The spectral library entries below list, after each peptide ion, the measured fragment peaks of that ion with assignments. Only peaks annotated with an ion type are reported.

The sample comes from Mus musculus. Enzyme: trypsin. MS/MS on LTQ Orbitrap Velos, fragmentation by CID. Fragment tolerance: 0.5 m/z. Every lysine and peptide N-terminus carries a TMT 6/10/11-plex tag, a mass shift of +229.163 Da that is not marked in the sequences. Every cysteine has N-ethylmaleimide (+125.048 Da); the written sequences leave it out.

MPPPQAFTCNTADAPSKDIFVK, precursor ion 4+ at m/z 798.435
900.62 : 100 b(14)++ | 789.82 : 87 y(10)++ | 696.68 : 69 y(8)++ | 622.40 : 50 y(3) | 851.52 : 45 b(6) | 825.26 : 44 y(11)++ | 361.23 : 23 b(1) | 376.28 : 23 y(1)
623.47 : 23 y(3) isotope | 475.28 : 22 y(2) | 807.67 : 21 b(12)++ | 932.75 : 20 y(13)++ | 865.11 : 13 b(13)++ | 852.57 : 12 b(6) isotope
Confidence: 0.99

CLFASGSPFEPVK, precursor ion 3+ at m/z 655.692
572.36 : 100 y(3) | 473.53 : 56 y(6)++ | 697.96 : 56 y(11)++ | 1020.43 : 51 b(7) | 573.40 : 41 y(3) isotope | 688.95 : 28 y(11)-H2O++ or b(10)-NH3++ | 286.82 : 20 y(3)++ | 697.31 : 19 b(10)++
376.28 : 17 y(1) | 688.25 : 13 b(10)-H2O++ | 789.39 : 11 b(4) | 795.74 : 10 b(12)++ | 701.34 : 9 y(4) | 1394.60 : 9 y(11) | 632.69 : 8 b(9)++ | 876.35 : 8 b(5)
718.40 : 7 b(3) | 501.84 : 6 b(7)-H2O++ | 848.55 : 6 y(5) | 1393.58 : 6 b(10) | 475.37 : 6 y(2) | 543.26 : 5 a(2) | 945.53 : 5 y(6) | 1002.45 : 5 b(7)-H2O
Confidence: 0.99